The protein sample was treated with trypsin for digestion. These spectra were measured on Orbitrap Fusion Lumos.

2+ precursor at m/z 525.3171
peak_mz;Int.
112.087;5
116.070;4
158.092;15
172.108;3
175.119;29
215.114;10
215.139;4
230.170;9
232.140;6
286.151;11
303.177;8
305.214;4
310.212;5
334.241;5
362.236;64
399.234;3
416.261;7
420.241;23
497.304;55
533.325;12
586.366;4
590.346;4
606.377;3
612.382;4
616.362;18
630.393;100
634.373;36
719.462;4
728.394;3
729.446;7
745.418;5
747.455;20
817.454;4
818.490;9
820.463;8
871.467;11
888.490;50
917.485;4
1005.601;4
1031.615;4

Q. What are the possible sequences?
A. [+304.2071]-DLTLAGR (prob. 0.99)

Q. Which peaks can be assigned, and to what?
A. [(112.087, "imm(R-17)"), (158.092, "y1-17"), (175.119, "y1"), (215.114, "y2-17"), (215.139, "internal LT"), (232.140, "y2"), (286.151, "y3-17"), (303.177, "y3"), (305.214, "cleaved tag"), (399.234, "y4-17"), (416.261, "y4"), (420.241, "b1"), (533.325, "b2"), (606.377, "a3"), (612.382, "y6-18"), (616.362, "b3-18"), (630.393, "y6"), (634.373, "b3"), (719.462, "a4"), (729.446, "b4-18"), (747.455, "b4"), (818.490, "b5")]

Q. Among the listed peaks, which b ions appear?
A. b1, b2, b3, b4 and b5.

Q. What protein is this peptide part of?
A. Aspartyl aminopeptidase (Dnpep, Q9Z2W0), residues 131 to 137; the same sequence is also encoded elsewhere (other genes: 1).

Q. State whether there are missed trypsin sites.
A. No site was missed.